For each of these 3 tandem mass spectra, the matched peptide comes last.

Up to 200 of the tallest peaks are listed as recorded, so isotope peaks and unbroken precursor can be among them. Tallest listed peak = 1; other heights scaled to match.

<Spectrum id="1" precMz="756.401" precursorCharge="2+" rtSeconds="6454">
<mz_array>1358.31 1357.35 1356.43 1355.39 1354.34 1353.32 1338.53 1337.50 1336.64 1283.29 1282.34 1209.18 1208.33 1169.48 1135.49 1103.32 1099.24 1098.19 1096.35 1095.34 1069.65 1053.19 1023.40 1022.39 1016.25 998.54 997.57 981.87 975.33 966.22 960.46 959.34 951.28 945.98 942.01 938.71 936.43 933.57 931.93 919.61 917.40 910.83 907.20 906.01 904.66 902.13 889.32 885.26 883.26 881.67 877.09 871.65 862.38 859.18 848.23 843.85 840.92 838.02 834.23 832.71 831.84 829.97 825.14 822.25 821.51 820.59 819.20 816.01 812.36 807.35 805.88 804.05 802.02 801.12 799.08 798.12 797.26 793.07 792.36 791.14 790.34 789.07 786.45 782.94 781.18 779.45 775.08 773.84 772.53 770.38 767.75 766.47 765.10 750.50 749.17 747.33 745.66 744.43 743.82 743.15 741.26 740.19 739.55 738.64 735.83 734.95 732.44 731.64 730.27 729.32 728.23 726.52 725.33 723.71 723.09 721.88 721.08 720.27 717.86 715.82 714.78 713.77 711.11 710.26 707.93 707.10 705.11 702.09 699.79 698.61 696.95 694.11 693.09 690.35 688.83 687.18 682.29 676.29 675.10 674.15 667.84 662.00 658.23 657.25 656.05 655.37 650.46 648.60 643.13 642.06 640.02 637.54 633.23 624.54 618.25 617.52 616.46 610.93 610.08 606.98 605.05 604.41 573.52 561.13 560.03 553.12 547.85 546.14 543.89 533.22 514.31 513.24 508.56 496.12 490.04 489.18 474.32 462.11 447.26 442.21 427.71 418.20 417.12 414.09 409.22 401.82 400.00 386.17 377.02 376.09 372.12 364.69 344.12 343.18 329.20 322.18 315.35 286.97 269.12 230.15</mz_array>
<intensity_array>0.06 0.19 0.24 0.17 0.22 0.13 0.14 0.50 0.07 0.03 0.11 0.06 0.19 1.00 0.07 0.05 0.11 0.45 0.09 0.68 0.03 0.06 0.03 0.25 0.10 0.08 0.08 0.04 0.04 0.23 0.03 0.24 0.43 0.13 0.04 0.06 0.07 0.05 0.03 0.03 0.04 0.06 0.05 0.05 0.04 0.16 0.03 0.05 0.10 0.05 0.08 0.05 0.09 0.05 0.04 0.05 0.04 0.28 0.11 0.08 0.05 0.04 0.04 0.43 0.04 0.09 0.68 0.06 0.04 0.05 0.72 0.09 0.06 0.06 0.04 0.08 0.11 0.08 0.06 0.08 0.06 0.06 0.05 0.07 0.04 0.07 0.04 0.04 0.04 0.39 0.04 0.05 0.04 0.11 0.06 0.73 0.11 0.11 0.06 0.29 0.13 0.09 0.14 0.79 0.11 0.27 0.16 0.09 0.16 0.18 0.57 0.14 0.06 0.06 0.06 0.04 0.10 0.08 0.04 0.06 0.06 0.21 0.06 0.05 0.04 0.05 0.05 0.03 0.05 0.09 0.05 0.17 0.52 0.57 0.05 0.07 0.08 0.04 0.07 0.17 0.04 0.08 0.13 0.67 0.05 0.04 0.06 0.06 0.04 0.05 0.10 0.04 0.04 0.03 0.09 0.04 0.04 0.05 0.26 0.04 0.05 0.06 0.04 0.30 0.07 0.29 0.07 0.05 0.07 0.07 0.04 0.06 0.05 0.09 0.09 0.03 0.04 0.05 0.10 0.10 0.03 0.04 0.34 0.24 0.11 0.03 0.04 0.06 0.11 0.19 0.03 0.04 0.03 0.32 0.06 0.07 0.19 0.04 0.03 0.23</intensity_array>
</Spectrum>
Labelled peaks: y3 +LER at 417.12; y4 +E at 546.14; y5 +F at 693.09; y6 +E at 822.25; y7 +E at 951.28; y8 +F at 1098.19; y9 +A at 1169.48; b1 +[TMT6plex]-L at 343.18; b2 +A at 414.09; b3 +F at 561.13; b4 +E at 690.35; b5 +E at 819.20; b6 +F at 966.22; b7 +E at 1095.34; b8 +L at 1208.33; b9 +E at 1337.50; a2 at 386.17; a3 at 533.22; parent-H2O^2 at 747.33; y3 iso1 at 418.20; y5 iso1 at 694.11; b7 iso1 at 1096.35; y8 iso1 at 1099.24; b8 iso1 at 1209.18; b9 iso1 at 1338.53
Suggested sequence: [TMT6plex]-LAFEEFELER (99%)

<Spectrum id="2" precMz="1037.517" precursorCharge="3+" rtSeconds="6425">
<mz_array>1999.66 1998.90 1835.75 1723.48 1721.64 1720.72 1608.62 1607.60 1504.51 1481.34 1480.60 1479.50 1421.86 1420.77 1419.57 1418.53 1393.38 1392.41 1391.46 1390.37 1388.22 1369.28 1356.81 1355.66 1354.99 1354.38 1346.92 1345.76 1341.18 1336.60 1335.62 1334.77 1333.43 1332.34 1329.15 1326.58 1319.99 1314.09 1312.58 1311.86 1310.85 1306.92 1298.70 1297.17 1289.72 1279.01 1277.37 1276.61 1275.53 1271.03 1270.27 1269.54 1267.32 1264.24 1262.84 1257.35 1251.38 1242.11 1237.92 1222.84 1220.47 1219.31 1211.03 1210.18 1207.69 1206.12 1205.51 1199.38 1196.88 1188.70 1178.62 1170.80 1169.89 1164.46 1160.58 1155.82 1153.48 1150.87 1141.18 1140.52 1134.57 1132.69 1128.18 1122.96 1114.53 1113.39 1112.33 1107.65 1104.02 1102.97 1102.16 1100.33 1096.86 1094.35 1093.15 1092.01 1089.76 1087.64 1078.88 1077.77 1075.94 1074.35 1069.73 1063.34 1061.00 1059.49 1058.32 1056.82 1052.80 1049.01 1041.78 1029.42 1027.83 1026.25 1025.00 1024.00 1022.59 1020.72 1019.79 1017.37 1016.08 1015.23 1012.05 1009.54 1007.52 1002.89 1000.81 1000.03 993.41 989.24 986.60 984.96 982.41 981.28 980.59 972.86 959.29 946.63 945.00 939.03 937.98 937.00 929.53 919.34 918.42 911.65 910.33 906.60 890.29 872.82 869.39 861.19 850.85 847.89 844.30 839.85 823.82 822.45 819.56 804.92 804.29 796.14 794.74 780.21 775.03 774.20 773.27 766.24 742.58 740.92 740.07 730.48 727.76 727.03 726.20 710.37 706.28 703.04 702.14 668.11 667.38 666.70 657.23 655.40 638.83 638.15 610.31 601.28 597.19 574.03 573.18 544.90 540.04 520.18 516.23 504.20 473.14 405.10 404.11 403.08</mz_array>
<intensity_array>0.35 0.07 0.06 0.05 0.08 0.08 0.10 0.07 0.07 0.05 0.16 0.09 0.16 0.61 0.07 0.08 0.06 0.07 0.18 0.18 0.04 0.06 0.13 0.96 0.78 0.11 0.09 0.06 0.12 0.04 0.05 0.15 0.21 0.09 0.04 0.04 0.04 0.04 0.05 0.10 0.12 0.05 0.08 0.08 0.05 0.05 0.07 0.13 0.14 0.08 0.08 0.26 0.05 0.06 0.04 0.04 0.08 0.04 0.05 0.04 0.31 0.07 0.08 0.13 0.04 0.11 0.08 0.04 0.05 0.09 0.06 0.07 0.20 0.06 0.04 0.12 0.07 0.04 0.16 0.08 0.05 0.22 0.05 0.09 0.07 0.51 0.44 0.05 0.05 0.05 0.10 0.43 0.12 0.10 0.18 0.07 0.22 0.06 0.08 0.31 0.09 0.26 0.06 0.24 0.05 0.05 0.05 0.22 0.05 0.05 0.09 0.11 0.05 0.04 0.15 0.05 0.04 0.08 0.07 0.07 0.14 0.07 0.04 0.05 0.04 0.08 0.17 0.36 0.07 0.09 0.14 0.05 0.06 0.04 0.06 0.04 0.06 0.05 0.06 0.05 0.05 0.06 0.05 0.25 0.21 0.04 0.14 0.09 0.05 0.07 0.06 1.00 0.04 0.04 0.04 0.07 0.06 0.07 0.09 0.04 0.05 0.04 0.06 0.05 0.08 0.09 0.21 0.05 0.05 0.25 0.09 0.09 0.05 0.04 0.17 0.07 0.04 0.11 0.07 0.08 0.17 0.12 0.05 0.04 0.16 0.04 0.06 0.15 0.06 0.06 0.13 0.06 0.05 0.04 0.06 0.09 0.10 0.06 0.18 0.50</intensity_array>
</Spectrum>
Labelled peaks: y3 +MPR at 403.08; y4 +I at 516.23; y5 +G at 573.18; y6 +E at 702.14; y7 +A at 773.27; y10 +PEI at 1112.33; y11 +Y at 1275.53; y12 +D at 1390.37; y23^2 at 1333.43; b4 at 706.28; b11 at 1479.50; b12 +Q at 1607.60; b13 +I at 1720.72; b13^2 at 861.19; b14 +D at 1835.75; b14^2 at 918.42; b15 +Y at 1998.90; b15^2 at 1000.03; b17^2 +PE at 1113.39; b18^2 +I at 1169.89; b19^2 +A at 1205.51; b20^2 +E at 1269.54; b22^2 +GI at 1354.99; y3 iso1 at 404.11; y5 iso1 at 574.03; y7 iso1 at 774.20; y11 iso1 at 1276.61; y12 iso1 at 1391.46; b13 iso1 at 1721.64
Suggested sequence: [TMT6plex]-DTEMGQQSLLFQIDYPEIAEGIMPR (90%)

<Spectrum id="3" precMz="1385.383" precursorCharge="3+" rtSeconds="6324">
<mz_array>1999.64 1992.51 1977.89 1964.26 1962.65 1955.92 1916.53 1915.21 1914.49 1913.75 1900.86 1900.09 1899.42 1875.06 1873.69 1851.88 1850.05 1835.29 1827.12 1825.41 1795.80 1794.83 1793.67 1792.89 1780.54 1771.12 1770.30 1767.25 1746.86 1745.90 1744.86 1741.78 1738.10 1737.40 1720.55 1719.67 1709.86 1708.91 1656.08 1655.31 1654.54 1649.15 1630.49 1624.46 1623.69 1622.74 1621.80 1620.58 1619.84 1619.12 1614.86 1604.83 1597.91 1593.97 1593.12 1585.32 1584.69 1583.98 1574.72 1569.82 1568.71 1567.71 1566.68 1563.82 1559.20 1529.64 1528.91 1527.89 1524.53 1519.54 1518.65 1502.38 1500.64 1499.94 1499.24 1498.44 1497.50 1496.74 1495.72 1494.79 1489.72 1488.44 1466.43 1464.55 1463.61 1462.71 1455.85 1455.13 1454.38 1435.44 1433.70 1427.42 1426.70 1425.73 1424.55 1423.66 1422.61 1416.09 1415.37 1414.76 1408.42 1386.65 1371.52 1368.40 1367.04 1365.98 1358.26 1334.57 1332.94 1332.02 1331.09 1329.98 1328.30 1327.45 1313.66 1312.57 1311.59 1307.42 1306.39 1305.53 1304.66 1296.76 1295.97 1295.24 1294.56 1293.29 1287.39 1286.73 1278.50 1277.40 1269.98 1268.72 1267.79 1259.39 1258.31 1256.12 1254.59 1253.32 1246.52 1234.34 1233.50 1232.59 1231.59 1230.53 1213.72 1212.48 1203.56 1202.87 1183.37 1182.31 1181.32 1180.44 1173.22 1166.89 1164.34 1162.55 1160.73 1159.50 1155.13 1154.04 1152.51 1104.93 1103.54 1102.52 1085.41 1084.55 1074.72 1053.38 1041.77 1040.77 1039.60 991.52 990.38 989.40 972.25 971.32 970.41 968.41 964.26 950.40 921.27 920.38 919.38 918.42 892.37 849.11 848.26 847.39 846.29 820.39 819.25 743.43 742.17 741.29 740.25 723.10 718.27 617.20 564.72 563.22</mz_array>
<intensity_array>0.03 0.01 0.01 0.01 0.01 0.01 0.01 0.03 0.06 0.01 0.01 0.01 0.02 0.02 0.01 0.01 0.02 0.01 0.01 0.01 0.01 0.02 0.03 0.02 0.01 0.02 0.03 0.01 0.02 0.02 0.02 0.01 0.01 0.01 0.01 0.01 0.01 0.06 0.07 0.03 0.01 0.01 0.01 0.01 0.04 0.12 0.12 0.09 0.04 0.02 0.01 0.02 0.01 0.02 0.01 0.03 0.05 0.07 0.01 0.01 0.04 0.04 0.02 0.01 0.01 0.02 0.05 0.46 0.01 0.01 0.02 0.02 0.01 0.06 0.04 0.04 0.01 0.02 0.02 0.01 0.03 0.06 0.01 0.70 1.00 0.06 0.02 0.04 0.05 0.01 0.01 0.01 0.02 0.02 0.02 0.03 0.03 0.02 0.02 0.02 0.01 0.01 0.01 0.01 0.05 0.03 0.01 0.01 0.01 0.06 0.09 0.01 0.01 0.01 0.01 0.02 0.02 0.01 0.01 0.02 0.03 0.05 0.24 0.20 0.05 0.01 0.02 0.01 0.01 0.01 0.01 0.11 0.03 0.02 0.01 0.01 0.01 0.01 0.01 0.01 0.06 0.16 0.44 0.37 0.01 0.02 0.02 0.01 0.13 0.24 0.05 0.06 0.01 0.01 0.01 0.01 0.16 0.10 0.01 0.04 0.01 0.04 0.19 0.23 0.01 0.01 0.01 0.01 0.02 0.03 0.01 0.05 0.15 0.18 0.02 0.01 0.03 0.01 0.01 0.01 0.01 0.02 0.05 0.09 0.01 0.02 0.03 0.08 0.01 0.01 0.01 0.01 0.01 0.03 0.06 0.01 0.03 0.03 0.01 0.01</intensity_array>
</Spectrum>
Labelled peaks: y8 at 740.25; y10 +TE at 970.41; y13 +MPL at 1311.59; y27^2 at 1462.71; y28^2 +A at 1498.44; b3 +[TMT6plex]-EEE at 617.20; b4 +T at 718.27; b5 +E at 847.39; b6 +A at 918.42; b7 +A at 989.40; b8 +I at 1102.52; b9 +G at 1159.50; b10 +A at 1230.53; b13 +PPA at 1495.72; b14 +A at 1566.68; b16 +PE at 1792.89; b21^2 at 1267.79; y8 iso1 at 741.29; b5 iso1 at 848.26; b6 iso1 at 919.38; y10 iso1 at 971.32; b8 iso1 at 1103.54; y13 iso1 at 1312.57; b13 iso1 at 1496.74
Suggested sequence: [TMT6plex]-EEETEAAIGAPPAAPEGPETK[TMT6plex]PVLMPLTEGPGAEGPR (99%)

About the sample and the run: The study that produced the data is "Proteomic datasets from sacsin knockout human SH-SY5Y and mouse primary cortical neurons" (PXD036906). The material is from Mus musculus. Digestion of the proteins employed trypsin. Fragmentation method: CID. Low-resolution MS/MS; allow 0.5 m/z on fragment masses.